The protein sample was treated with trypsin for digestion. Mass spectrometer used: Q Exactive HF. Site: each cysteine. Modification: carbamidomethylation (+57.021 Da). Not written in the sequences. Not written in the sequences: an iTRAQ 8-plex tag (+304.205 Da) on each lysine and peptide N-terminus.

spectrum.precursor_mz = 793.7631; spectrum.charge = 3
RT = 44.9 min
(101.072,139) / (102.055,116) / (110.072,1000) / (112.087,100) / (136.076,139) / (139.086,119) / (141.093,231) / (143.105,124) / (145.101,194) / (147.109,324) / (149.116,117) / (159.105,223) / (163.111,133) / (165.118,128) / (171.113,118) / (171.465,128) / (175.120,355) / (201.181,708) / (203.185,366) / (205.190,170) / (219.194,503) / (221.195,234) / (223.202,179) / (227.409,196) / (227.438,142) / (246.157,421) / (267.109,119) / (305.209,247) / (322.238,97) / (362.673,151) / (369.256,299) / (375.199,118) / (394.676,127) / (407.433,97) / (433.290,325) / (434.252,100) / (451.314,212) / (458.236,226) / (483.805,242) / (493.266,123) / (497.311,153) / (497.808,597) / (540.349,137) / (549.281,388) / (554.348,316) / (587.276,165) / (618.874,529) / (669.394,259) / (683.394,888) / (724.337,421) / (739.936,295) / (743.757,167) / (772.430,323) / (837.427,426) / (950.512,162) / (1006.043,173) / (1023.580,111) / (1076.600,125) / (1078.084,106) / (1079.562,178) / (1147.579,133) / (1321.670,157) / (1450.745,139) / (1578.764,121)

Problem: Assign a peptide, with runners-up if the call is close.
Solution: KQELEEILHEM[Oxidation]EAR, probability 99%

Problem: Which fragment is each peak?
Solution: immonium Q = 101.072, immonium E = 102.055, immonium H = 110.072, immonium R-NH3 = 112.087, y1 = 175.120, y2 = 246.157, y6-CH4SO²⁺ = 362.673, b1²⁺ = 369.256, y3 = 375.199, y6²⁺ = 394.676, b2²⁺ = 433.290, y4-CH4SO = 458.236, b3²⁺ = 497.808, b4²⁺ = 554.348, y5-CH4SO = 587.276, b5²⁺ = 618.874, b6²⁺ = 683.394, y6-CH4SO = 724.337, b7²⁺ = 739.936, prec-CH4SO³⁺ = 772.430, y7-CH4SO = 837.427, y11-CH4SO = 1321.670